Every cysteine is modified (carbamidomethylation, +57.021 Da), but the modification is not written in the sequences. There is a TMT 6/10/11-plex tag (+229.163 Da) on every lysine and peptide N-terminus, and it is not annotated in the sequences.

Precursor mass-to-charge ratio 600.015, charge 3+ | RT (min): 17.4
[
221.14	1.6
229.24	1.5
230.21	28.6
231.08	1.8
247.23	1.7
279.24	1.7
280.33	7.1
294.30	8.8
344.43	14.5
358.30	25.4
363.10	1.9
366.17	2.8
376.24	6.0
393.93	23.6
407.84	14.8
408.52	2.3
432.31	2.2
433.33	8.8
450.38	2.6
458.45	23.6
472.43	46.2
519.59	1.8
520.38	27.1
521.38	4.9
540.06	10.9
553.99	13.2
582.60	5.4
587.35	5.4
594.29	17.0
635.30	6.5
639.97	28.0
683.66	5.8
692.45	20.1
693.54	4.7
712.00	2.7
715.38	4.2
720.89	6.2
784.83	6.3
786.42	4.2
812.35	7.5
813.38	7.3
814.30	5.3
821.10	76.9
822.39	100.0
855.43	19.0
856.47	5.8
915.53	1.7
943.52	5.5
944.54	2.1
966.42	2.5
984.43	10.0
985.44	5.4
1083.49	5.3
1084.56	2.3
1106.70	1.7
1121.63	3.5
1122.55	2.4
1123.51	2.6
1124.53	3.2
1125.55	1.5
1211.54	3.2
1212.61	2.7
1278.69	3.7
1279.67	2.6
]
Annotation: 376.24 (y1 +K), 433.33 (y2 +G), 520.38 (y3 +S), 635.30 (y4 +D), 692.45 (y5 +G), 855.43 (y6 +Y), 984.43 (y7 +E), 1083.49 (y8 +V), 1211.54 (y9 +Q), 587.35 (b1 +K), 294.30 (b1²⁺), 715.38 (b2 +Q), 407.84 (b3²⁺ +V), 943.52 (b4 +E), 472.43 (b4²⁺), 1106.70 (b5 +Y), 553.99 (b5²⁺), 582.60 (b6²⁺ +G), 1278.69 (b7 +D), 639.97 (b7²⁺), 683.66 (b8²⁺ +S), 712.00 (b9²⁺ +G), 358.30 (y1-H2O or b2²⁺), 594.29 (precursor-H2O³⁺), 521.38 (y3 M+1), 693.54 (y5 M+1), 856.47 (y6 M+1), 944.54 (b4 M+1), 985.44 (y7 M+1), 1084.56 (y8 M+1), 1212.61 (y9 M+1), 1279.67 (b7 M+1)
Call: KQVEYGDSGK (firm, 99%)
PTMs: only the fixed ones; Formula: C71[13C]12H135N16[15N]3O24; Theoretical neutral mass: 1797.0241 Da; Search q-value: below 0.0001; Order not fixed by the main ion series: none

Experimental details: Species of origin: Mus musculus. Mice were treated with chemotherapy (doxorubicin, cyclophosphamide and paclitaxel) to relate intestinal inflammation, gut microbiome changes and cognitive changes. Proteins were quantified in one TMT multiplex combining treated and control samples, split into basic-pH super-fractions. Enzyme used for proteolysis: trypsin. Instrument: Orbitrap Eclipse. The fragment scans are low resolution (about ±0.5 m/z).